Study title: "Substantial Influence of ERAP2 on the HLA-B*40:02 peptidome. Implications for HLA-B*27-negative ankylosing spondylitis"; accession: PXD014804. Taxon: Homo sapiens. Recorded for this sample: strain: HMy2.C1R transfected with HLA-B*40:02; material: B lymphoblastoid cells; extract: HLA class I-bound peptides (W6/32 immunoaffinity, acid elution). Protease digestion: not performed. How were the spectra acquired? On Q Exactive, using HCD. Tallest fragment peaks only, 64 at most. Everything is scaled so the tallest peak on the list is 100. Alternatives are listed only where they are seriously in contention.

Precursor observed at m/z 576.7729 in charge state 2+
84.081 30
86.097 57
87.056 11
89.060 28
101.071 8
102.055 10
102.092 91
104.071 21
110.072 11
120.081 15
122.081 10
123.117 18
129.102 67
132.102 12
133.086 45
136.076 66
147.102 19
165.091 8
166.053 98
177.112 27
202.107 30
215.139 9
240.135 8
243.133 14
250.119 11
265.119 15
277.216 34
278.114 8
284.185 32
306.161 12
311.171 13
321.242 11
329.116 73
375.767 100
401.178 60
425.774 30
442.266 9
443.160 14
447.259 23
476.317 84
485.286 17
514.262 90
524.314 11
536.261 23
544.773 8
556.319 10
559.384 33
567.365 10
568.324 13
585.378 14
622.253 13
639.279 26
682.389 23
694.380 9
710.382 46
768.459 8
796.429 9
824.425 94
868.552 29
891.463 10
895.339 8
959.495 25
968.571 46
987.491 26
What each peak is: y1 +M[Oxidation] 166.053; y2 +Y 329.116; y3 +N 443.160; y5 +PV 639.279; b3 +RED 401.178; b4 +I 514.262; b5++ +P 306.161; b6 +V 710.382; b7 +N 824.425; b8 +Y 987.491; y2-CH4SO 265.119; y5-NH3 622.253; a6 682.389; a7 796.429; a8 959.495; precursor-CH4SO++ 544.773; internal PVN 311.171; imm L/I 86.097; imm N 87.056; imm E 102.055; imm Y 136.076
Rank 1: REDIPVNYM[Oxidation] (confident)
Mods: oxidation on M9 | Chemical formula: C49H77N13O17S | Calculated mass: 1151.5281 Da | Matched intensity: 43% | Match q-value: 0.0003 | Organism: Homo sapiens